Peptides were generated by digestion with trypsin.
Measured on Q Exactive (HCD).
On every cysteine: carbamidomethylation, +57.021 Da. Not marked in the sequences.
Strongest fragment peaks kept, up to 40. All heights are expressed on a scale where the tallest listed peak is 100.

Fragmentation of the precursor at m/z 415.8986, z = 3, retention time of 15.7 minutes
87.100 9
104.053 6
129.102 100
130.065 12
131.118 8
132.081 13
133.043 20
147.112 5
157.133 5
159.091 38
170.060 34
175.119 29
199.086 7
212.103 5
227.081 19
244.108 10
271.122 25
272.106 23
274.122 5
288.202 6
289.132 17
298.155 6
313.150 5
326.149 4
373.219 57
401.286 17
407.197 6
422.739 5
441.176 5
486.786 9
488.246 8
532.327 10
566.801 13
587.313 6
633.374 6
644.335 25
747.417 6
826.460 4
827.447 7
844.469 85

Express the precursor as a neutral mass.
(m/z − 1.00728) × 3 = 1244.674 Da.

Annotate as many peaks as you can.
y1 175.119, y2 288.202, y3 401.286, y4 532.327, y5 633.374, y6 747.417, y7 844.469, y7^2 422.739, y8^2 486.786, y9^2 566.801, b2 274.122, y7-H2O 826.460, y7-NH3 827.447, b5-H2O^2 298.155, int(PNT) 313.150, imm(M) 104.053, imm(C(cam)) 133.043

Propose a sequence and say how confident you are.
ICKPNTMLLR (99%)

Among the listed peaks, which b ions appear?
b2.